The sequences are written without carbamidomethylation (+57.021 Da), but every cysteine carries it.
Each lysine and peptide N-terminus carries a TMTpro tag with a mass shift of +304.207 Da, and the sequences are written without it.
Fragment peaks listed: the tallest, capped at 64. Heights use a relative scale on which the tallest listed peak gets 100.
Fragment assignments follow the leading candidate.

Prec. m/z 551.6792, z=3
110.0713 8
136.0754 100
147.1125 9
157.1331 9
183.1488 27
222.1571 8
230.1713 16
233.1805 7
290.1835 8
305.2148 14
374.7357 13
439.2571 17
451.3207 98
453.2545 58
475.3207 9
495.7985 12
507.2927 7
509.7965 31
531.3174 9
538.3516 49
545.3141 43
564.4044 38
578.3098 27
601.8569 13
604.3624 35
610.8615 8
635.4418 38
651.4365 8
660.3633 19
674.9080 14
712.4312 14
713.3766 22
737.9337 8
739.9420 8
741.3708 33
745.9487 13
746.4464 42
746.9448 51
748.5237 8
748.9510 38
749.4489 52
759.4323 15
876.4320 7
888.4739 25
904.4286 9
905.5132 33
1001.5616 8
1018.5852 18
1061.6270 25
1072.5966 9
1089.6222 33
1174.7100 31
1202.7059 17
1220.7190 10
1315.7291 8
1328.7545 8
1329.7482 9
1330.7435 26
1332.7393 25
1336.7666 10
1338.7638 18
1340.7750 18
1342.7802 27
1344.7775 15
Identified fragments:
y1 +K 451.3207
y2 +L 564.4044
y3 +A 635.4418
y4 +L 748.5237
b5++ 453.2545
b6 +L 1018.5852
b6++ 509.7965
b7 +A 1089.6222
b7++ 545.3141
b8 +L 1202.7059
b8++ 601.8569
y8-H2O 1174.7100
b3-NH3 660.3633
b4-NH3 759.4323
b5-NH3 888.4739
b6-NH3 1001.5616
b7-NH3 1072.5966
a7 1061.6270
intact tag 305.2148
Peptide call: RESVELALK
Confidence: 99%
Next best: n/a
Theoretical neutral mass: 1652.0118 Da | Backbone bonds with an ion: 4 of 8 | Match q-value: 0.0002

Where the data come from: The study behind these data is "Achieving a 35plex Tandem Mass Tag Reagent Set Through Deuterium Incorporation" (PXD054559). Organism: Homo sapiens. Sample details: material: cells. Protease: trypsin. The fragments were produced by HCD.